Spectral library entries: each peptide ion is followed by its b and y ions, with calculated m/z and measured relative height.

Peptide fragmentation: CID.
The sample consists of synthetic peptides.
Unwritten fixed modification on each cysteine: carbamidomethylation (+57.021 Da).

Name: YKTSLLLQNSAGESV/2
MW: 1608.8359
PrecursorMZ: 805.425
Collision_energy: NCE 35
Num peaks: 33
292.17 9 b2
334.16 1 y3
391.18 4 y4
393.21 3 b3
410.25 1 b7++
462.22 12 y5
474.28 1 b8++
480.25 5 b4
531.30 3 b9++
549.25 14 y6
574.82 3 b10++
593.33 44 b5
610.34 3 b11++
638.85 11 b12++
663.29 40 y7
703.37 20 b13++
706.41 100 b6
723.89 10 y14++
746.89 38 b14++
791.35 65 y8
819.50 75 b7
904.44 76 y9
947.56 61 b8
1017.52 46 y10
1061.60 22 b9
1130.61 13 y11
1148.63 17 b10
1217.64 6 y12
1219.67 39 b11
1276.69 9 b12
1318.68 19 y13
1405.73 16 b13
1492.76 1 b14

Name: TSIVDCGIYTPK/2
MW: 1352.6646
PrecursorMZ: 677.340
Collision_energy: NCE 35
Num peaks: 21
244.17 29 y2
302.17 13 b3
345.21 51 y3
401.24 16 b4
419.71 1 y7++
477.22 1 y8++
508.28 31 y4
516.27 14 b5
583.30 61 y10++
621.36 5 y5
626.82 5 y11++
733.32 3 b7
838.41 36 y7
846.40 16 b8
953.44 100 y8
1009.47 48 b9
1052.51 78 y9
1110.51 30 b10
1165.59 18 y10
1207.57 1 b11
1252.62 1 y11

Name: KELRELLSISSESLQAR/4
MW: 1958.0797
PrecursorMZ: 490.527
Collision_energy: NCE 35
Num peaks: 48
175.12 6 y1
186.12 1 b3++
187.61 2 y3++
219.46 1 b5+++
244.15 8 y4++
246.16 22 y2
257.16 1 b6+++
258.14 1 b2
264.17 1 b4++
287.67 25 y5++
323.86 1 b8+++
352.19 4 y6++
361.56 1 b9+++
371.23 1 b3
374.21 100 y3
390.57 9 b10+++
395.71 10 y7++
419.58 2 b11+++
439.22 3 y8++
441.77 4 b7++
462.59 28 b12+++
485.29 1 b8++
487.30 1 y4
529.30 31 b14+++
530.29 4 y14+++
539.28 2 y10++
541.83 38 b9++
571.98 24 b15+++
574.33 58 y5
585.35 75 b10++
595.66 16 b16+++
595.82 16 y11++
628.86 37 b11++
652.36 1 y12++
656.37 1 b5
693.39 83 b12++
703.37 6 y6
736.90 74 b13++
769.46 1 b6
790.41 2 y7
793.44 9 b14++
851.48 1 y15++
857.47 1 b15++
877.44 1 y8
882.54 1 b7
892.99 1 b16++
969.57 1 b8
1082.66 1 b9

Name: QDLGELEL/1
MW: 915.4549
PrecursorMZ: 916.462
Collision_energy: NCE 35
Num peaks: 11
261.14 1 y2
357.18 5 b3
374.23 4 y3
414.20 2 b4
503.27 1 y4
543.24 21 b5
560.29 5 y5
656.33 45 b6
673.38 23 y6
785.37 100 b7
788.40 2 y7

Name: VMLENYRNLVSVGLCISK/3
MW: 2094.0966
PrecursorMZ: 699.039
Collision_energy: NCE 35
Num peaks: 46
231.12 2 b2
234.14 2 y2
254.13 1 y4++
310.68 3 y5++
339.19 1 y6++
344.20 2 b3
347.23 3 y3
388.72 3 y7++
432.24 5 y8++
473.24 6 b4
481.77 5 y9++
507.26 12 y4
510.75 7 b8++
538.31 6 y10++
567.29 59 b9++
587.29 6 b5
595.33 6 y11++
616.83 67 b10++
620.34 23 y5
660.34 23 b11++
673.38 15 y12++
677.37 100 y6
709.88 5 b12++
754.92 7 y13++
776.43 10 y7
794.93 6 b14++
811.94 14 y14++
863.47 62 y8
874.94 12 b15++
876.46 17 y15++
906.45 4 b7
931.49 9 b16++
933.00 35 y16++
962.53 13 y9
975.00 14 b17++
998.52 6 y17++
1020.49 10 b8
1075.62 2 y10
1133.58 7 b9
1189.66 2 y11
1232.65 5 b10
1319.68 1 b11
1345.76 1 y12
1418.75 1 b12
1475.77 1 b13
1588.85 1 b14

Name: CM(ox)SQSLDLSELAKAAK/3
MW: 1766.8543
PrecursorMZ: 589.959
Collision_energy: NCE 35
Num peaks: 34
209.14 1 y4++
218.15 1 y2
289.19 1 y3
301.21 1 y6++
308.07 7 b2
395.11 1 b3
409.24 1 y8++
417.28 1 y4
465.78 2 y9++
488.32 2 y5
523.16 2 b4
523.30 2 y10++
579.84 1 y11++
601.40 1 y6
610.20 1 b5
623.36 2 y12++
687.39 1 y13++
723.28 1 b6
730.90 100 y14++
740.34 1 b13++
775.86 3 b14++
804.42 1 y15++
811.38 14 b15++
817.48 2 y8
838.31 2 b7
930.56 1 y9
951.39 1 b8
1038.42 1 b9
1045.59 1 y10
1158.67 1 y11
1167.47 1 b10
1245.70 1 y12
1280.55 1 b11
1351.59 1 b12

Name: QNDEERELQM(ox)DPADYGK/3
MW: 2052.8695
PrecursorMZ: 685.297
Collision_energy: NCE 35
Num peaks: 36
204.13 1 y2
243.11 4 b2
277.13 1 y5++
325.66 6 y6++
358.14 4 b3
367.20 37 y3
383.17 2 y7++
451.19 1 b7++
456.69 14 y8++
482.22 10 y4
487.18 5 b4
507.73 5 b8++
520.72 38 y9++
553.26 4 y5
571.76 11 b9++
577.26 10 y10++
616.22 1 b5
645.27 5 b10++
650.31 100 y6
702.79 11 b11++
719.84 15 y12++
751.31 4 b12++
765.34 21 y7
772.32 2 b6
784.36 24 y13++
786.83 1 b13++
848.88 16 y14++
901.36 4 b7
906.39 30 y15++
912.38 39 y8
963.41 6 y16++
1014.45 5 b8
1040.44 17 y9
1142.51 3 b9
1153.52 1 y10
1404.57 1 b11

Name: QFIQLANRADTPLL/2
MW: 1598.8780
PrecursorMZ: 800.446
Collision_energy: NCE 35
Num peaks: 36
245.19 2 y2
276.13 1 b2
342.24 43 y3
389.22 3 b3
393.23 1 y7++
443.29 16 y4
450.25 1 y8++
486.27 1 b8++
517.28 1 b4
521.79 1 b9++
542.31 1 y10++
558.31 2 y5
579.31 1 b10++
606.34 1 y11++
629.35 9 y6
629.83 9 b11++
630.36 6 b5
662.88 1 y12++
678.36 13 b12++
701.40 4 b6
734.90 45 b13++
736.42 9 y13++
785.45 4 y7
815.44 1 b7
899.49 9 y8
970.53 13 y9
971.54 10 b8
1042.58 10 b9
1083.62 7 y10
1157.61 26 b10
1211.67 6 y11
1258.65 100 b11
1324.76 3 y12
1355.71 1 b12
1468.79 1 b13
1471.83 1 y13

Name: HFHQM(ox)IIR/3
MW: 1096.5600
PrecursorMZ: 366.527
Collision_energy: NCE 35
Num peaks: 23
143.07 1 b2++
144.61 1 y2++
175.12 47 y1
201.15 3 y3++
211.60 29 b3++
274.66 3 y4++
275.63 89 b4++
285.13 39 b2
288.20 52 y2
338.69 57 y5++
349.15 50 b5++
401.29 76 y3
405.69 53 b6++
407.22 17 y6++
422.19 54 b3
462.23 5 b7++
480.76 100 y7++
548.32 33 y4
550.25 7 b4
676.38 14 y5
697.29 1 b5
810.37 1 b6
813.44 1 y6

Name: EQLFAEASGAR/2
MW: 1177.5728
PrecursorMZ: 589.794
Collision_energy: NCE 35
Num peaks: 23
175.12 4 y1
231.13 1 y5++
246.16 3 y2
258.11 8 b2
303.18 22 y3
331.17 1 y7++
371.19 6 b3
390.21 35 y4
404.70 2 y8++
461.24 81 y9++
461.25 81 y5
518.26 5 b4
525.27 1 y10++
590.29 1 y6
661.33 100 y7
718.34 4 b6
789.38 4 b7
808.39 48 y8
876.41 4 b8
921.48 25 y9
933.43 1 b9
1004.47 2 b10
1049.54 1 y10